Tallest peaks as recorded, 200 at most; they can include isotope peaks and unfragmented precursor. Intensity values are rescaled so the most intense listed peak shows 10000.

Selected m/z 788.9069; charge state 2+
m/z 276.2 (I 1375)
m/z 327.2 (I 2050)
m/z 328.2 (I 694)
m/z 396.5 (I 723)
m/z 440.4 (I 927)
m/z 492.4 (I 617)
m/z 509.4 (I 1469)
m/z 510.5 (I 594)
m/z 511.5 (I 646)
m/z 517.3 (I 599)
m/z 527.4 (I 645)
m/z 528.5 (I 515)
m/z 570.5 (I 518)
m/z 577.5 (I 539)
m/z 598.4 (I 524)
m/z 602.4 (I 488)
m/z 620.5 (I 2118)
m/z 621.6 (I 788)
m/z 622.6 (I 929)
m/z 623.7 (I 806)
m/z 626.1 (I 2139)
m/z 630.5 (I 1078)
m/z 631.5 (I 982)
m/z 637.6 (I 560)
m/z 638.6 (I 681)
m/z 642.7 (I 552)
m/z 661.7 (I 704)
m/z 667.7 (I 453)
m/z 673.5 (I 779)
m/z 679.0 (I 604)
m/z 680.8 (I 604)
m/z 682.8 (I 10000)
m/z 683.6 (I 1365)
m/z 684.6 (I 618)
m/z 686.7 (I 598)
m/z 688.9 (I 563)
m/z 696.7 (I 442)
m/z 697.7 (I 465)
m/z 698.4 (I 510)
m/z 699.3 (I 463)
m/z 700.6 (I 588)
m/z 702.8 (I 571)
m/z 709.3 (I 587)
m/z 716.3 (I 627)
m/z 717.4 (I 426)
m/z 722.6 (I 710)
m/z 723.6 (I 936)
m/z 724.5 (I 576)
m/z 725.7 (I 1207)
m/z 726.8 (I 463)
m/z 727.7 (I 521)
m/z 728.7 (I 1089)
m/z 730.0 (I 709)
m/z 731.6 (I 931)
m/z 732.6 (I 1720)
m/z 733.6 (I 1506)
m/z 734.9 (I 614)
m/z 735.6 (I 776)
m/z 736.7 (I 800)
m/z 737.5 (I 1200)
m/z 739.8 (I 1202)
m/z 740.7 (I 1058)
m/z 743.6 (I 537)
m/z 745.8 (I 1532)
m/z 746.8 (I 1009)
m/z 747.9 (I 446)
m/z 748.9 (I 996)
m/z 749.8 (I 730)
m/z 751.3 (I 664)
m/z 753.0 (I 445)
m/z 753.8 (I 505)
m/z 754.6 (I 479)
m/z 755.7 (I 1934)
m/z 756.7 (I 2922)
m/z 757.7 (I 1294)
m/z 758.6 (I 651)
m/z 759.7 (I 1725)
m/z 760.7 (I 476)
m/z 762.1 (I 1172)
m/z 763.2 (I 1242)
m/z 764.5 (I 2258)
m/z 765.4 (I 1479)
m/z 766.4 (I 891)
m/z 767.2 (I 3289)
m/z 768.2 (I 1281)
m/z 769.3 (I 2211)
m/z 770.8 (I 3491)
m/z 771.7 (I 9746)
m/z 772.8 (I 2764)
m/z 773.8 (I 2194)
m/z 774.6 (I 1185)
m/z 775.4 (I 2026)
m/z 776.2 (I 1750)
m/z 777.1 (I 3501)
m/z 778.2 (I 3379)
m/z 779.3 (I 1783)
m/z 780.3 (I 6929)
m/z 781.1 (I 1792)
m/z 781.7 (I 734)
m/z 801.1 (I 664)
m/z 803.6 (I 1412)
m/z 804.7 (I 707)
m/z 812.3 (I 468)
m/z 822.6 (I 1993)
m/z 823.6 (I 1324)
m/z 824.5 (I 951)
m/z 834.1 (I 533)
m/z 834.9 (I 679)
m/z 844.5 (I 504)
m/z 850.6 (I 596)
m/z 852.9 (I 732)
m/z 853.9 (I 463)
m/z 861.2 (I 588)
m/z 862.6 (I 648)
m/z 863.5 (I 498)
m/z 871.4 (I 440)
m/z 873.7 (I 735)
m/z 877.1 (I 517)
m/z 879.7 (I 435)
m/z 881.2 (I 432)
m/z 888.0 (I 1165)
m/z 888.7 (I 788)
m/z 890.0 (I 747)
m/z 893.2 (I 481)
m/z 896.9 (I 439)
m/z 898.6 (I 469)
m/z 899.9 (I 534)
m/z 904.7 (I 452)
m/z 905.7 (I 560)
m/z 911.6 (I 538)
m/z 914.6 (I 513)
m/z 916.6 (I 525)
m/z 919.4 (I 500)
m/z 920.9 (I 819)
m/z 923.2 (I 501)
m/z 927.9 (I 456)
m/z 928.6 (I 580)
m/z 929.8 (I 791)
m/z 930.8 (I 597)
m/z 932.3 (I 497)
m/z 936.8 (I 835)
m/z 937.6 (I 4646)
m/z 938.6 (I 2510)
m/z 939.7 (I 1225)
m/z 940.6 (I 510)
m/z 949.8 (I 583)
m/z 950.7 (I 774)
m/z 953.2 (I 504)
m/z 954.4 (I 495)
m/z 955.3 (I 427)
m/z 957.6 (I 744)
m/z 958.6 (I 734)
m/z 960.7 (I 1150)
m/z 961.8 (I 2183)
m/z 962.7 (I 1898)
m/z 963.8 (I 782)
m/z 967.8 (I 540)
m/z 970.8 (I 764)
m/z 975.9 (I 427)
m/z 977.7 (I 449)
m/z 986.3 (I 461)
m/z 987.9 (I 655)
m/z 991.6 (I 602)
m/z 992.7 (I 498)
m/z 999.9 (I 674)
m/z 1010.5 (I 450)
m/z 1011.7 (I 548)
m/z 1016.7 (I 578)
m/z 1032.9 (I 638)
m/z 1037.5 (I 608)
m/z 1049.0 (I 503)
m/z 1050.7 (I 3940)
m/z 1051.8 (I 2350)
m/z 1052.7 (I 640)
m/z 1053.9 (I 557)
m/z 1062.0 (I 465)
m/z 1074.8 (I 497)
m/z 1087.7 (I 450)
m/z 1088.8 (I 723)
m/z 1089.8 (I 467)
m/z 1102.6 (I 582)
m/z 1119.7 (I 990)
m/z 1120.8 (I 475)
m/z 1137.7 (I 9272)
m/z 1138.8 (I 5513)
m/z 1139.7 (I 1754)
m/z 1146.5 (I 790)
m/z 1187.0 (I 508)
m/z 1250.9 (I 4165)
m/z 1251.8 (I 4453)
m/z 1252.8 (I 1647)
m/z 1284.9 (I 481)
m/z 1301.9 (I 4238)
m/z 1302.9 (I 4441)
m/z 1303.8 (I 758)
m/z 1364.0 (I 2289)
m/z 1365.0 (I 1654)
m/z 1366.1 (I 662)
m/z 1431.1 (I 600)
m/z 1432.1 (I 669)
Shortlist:
  NVLLSIDSDKTDEK [99%]
Elemental formula: C66H113N17O27; Monoisotopic mass: 1575.7992 Da; Stretches of unproven order: N1-V2, T11-D12, E13-K14
Fragment annotation: {"440.4": "b4", "492.4": "y4", "509.4": "b5-H2O", "620.5": "y5", "621.6": "y5 isotope", "622.6": "b6-H2O", "626.1": "y11 2+", "682.8": "y12 2+", "735.6": "y6", "737.5": "b7-H2O", "755.7": "b7", "780.3": "p-H2O 2+", "822.6": "y7", "823.6": "y7 isotope", "937.6": "y8", "938.6": "y8 isotope", "957.6": "b9", "1050.7": "y9", "1051.8": "y9 isotope", "1119.7": "y10-H2O", "1137.7": "y10", "1138.8": "y10 isotope", "1250.9": "y11", "1301.9": "b12", "1364.0": "y12", "1365.0": "y12 isotope"}

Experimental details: Biological source: Selaginella moellendorffii. Experimental condition: run type: fraction series; material: green tissue; extract: native protein extract, size exclusion chromatography; fraction: SEC fraction 20. The peptides come from proteins digested with trypsin. Tandem mass spectra were obtained on Orbitrap Fusion Lumos. Low-resolution MS/MS; allow 0.5 m/z on fragment masses.